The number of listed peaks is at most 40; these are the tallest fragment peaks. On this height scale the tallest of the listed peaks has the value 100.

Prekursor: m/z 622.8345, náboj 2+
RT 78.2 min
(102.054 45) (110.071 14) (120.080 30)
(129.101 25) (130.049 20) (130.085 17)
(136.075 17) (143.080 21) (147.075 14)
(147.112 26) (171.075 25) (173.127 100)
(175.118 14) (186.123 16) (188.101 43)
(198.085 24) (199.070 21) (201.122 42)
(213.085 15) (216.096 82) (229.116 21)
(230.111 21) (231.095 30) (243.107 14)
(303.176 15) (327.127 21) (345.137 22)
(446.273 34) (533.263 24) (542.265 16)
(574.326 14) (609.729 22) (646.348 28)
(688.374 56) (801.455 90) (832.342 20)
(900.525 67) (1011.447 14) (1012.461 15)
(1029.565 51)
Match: NTEVLNQWLK
Posterior probability: 0.99
Competing matches: nothing close
Mods: none
Calculated mass: 1243.6561 Da
Matched intensity: 64%
Bonds covered: 7 of 9
From protein: 3-isopropylmalate dehydrogenase (BLCOC_04480, A0ABZ0U7A5)
Protein positions: 268-277
Organism: Blautia producta
Residues whose order the peaks leave open: N1-T2, W8-L9
Identified fragments:
* 102.054 = imm(E)
* 129.101 = y1-H2O
* 130.085 = y1-NH3
* 147.112 = y1
* 188.101 = a2
* 198.085 = b2-H2O
* 199.070 = b2-NH3
* 201.122 = int EV-CO
* 213.085 = int TE-H2O
* 216.096 = b2
* 229.116 = int EV
* 231.095 = int TE
* 243.107 = int NQ
* 327.127 = b3-H2O
* 345.137 = b3
* 446.273 = y3
* 542.265 = int LNQW
* 574.326 = y4
* 688.374 = y5
* 801.455 = y6
* 900.525 = y7
* 1029.565 = y8

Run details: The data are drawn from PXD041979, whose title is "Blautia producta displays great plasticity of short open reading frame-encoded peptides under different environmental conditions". Sample from Blautia producta ATCC 27340 = DSM 2950. Sample conditions: strain: DSM 2950; genome: CP039126; material: cells; time: exponential phase; medium: YCFA; extract: low-molecular-weight fraction, basic depletion (ACN/TEAB). Proteins were cut into peptides with trypsin. How were the ions fragmented? By HCD.